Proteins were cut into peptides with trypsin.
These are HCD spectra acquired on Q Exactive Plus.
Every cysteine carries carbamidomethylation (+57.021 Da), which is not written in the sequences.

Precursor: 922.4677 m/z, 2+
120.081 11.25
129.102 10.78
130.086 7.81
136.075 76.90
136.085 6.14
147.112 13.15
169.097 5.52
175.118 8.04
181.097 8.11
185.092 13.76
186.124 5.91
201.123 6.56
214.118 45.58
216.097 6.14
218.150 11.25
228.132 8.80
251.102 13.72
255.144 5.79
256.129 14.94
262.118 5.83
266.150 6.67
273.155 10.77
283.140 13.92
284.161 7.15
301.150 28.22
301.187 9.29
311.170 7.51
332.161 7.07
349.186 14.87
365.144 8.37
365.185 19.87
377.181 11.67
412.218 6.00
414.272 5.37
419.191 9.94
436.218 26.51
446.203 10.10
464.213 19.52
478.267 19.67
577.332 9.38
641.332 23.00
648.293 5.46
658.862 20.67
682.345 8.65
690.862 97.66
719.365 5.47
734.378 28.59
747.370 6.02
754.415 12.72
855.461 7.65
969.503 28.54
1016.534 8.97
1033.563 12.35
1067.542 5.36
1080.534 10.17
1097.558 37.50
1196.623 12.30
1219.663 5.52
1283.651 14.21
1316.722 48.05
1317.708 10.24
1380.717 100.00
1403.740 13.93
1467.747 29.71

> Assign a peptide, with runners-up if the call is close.
* GGVYSPSVQNTLYLM[+15.9949]AK (99%)

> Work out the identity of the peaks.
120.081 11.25 none
129.102 10.78 y1-H2O
130.086 7.81 y1-NH3
136.075 76.90 imm Y
136.085 6.14 none
147.112 13.15 y1
169.097 5.52 none
175.118 8.04 none
181.097 8.11 none
185.092 13.76 internal-SP
186.124 5.91 a3
201.123 6.56 y2-NH3
214.118 45.58 b3
216.097 6.14 internal-NT
218.150 11.25 y2
228.132 8.80 internal-VQ
251.102 13.72 internal-YS
255.144 5.79 none
256.129 14.94 none
262.118 5.83 none
266.150 6.67 internal-PSV-H2O
273.155 10.77 none
283.140 13.92 none
284.161 7.15 internal-PSV
301.150 28.22 none
301.187 9.29 y3-CH4SO
311.170 7.51 none
332.161 7.07 internal-LM[+15.9949]A
349.186 14.87 a4
365.144 8.37 none
365.185 19.87 y3
377.181 11.67 b4
412.218 6.00 internal-PSVQ
414.272 5.37 y4-CH4SO
419.191 9.94 none
436.218 26.51 a5
446.203 10.10 b5-H2O
464.213 19.52 b5
478.267 19.67 y4
577.332 9.38 y5-CH4SO
641.332 23.00 y5
648.293 5.46 b7
658.862 20.67 y12-CH4SO++
682.345 8.65 y12-NH3++
690.862 97.66 y12++
719.365 5.47 none
734.378 28.59 y13++
747.370 6.02 b8
754.415 12.72 y6
855.461 7.65 y7
969.503 28.54 y8
1016.534 8.97 none
1033.563 12.35 y9-CH4SO
1067.542 5.36 none
1080.534 10.17 y9-NH3
1097.558 37.50 y9
1196.623 12.30 y10
1219.663 5.52 y11-CH4SO
1283.651 14.21 none
1316.722 48.05 y12-CH4SO
1317.708 10.24 none
1380.717 100.00 y12
1403.740 13.93 none
1467.747 29.71 y13

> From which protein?
Uricase (AXG93_1842s1110, A0A176WE49), residues 222 to 238.

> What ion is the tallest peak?
Peak m/z 1380.717 -> y12: the last 12 residues (PSVQNTLYLMAK), charge 1+.

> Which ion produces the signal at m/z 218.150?
The peak at m/z 218.150 is assigned to y2, which represents the last 2 residues (AK), charge 1+.